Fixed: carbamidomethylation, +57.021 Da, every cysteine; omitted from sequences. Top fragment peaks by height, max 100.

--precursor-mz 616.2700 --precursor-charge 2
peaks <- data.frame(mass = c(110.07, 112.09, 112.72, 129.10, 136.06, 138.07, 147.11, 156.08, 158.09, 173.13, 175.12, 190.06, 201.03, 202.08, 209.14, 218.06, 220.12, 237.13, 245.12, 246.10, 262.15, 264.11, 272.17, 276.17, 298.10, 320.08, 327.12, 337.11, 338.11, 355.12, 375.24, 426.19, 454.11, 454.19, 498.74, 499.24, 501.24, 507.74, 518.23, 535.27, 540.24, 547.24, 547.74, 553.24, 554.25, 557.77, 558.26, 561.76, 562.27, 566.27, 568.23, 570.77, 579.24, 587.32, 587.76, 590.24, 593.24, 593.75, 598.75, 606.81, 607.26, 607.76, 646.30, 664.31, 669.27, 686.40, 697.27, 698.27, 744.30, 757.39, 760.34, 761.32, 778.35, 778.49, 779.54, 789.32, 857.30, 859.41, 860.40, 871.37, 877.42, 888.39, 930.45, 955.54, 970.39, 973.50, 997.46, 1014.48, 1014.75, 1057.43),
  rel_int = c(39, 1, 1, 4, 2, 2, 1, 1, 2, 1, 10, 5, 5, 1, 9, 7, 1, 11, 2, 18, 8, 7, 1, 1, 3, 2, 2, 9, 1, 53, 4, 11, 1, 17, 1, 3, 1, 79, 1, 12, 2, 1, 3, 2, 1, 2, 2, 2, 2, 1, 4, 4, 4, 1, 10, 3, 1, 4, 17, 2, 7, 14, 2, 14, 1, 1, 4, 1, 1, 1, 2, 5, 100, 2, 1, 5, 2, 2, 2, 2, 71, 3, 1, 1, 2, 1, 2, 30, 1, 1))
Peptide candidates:
#1 GCHVNECLSR (firm, 99%)
Monoisotopic mass: 1230.5234 Da
Precursor mass error: +1.7 ppm
Share of listed intensity explained: 82%
Bonds covered: 9 of 9
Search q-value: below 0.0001
Protein's organism: Mus musculus
Precursor neutral mass: 1230.525 Da
Order not fixed by the main ion series: none
Peak assignments: {"Imm-H": 110.07, "Imm-R-NH3": 112.09, "y1-NH3+": 158.09, "y1+": 175.12, "a2+": 190.06, "HV-CO internal": 209.14, "b2+": 218.06, "HV internal": 237.13, "y2-NH3+": 245.12, "y2+": 262.15, "CH internal": 298.10, "a3+": 327.12, "b3-H2O+": 337.11, "b3+": 355.12, "y3+": 375.24, "a4+": 426.19, "b4+": 454.19, "y8-H2O++": 498.74, "y8-NH3++": 499.24, "y8++": 507.74, "y4+": 535.27, "a5+": 540.24, "b5+": 568.23, "y9-NH3++": 579.24, "y9++": 587.76, "p-H2O++": 607.26, "p-NH3++": 607.76, "y5-H2O+": 646.30, "y5+": 664.31, "b6+": 697.27, "y6-H2O+": 760.34, "y6-NH3+": 761.32, "y6+": 778.35, "b7+": 857.30, "y7-H2O+": 859.41, "y7-NH3+": 860.40, "y7+": 877.42, "b8+": 970.39, "y8-NH3+": 997.46, "y8+": 1014.48, "b9+": 1057.43}

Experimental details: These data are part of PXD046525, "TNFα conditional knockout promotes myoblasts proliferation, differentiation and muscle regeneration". The sample analysed here came from Mus musculus. Conditions of this sample: material: primary myoblasts; genotype: floxed control (Tnf flox); time: 2 days differentiation; extract: nuclear protein fraction. Proteolytic enzyme: trypsin. Mass spectrometer Orbitrap Exploris 480, fragmentation HCD.